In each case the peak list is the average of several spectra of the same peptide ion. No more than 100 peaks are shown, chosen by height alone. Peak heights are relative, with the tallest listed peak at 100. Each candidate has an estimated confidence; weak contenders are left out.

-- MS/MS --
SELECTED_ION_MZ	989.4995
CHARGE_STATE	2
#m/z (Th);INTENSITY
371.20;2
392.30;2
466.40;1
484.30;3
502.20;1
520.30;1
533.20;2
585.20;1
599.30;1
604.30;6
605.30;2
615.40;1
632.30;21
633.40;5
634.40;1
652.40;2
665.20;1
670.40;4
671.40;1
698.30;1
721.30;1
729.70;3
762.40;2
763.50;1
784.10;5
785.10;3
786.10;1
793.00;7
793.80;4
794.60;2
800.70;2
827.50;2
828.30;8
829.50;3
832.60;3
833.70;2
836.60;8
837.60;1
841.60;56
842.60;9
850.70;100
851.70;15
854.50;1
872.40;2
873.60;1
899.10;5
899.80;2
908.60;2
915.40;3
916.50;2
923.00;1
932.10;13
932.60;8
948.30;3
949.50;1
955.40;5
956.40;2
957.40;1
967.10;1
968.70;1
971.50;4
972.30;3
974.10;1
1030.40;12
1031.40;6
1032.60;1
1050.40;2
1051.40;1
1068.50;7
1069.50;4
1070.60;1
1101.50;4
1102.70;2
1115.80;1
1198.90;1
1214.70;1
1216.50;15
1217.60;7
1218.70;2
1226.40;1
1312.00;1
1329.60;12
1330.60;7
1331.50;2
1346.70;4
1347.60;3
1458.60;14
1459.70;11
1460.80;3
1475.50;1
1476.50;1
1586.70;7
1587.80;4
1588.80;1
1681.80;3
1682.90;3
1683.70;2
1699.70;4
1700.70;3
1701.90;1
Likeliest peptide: DRFNVPVSDADIEKLPY - almost certain
Modifications: none | Molecular formula: C89H136N22O29 | Share of listed intensity explained: 64% | Bonds covered: 11 of 16
Assigned peaks: y6 at 762.40, y8 at 948.30, y12 at 1346.70, y16^2 at 932.10, b7 at 828.30, b8 at 915.40, b9 at 1030.40, b10 at 1101.50, b11 at 1216.50, b12 at 1329.60, b13 at 1458.60, b14 at 1586.70, b15 at 1699.70, b15^2 at 850.70, b15-H2O at 1681.80, b15-H2O^2 at 841.60, a5 at 604.30, b5 or y5-NH3 at 632.30, y6 iso1 at 763.50, b8 iso1 at 916.50, b9 iso1 at 1031.40, b10 iso1 at 1102.70, b11 iso1 at 1217.60, b12 iso1 at 1330.60, y12 iso1 at 1347.60, b13 iso1 at 1459.70, b14 iso1 at 1587.80, b15 iso1 at 1700.70

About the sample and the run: The sample derives from Escherichia coli. Fragmentation = CID. MS2 resolution: low (0.5 m/z tolerance).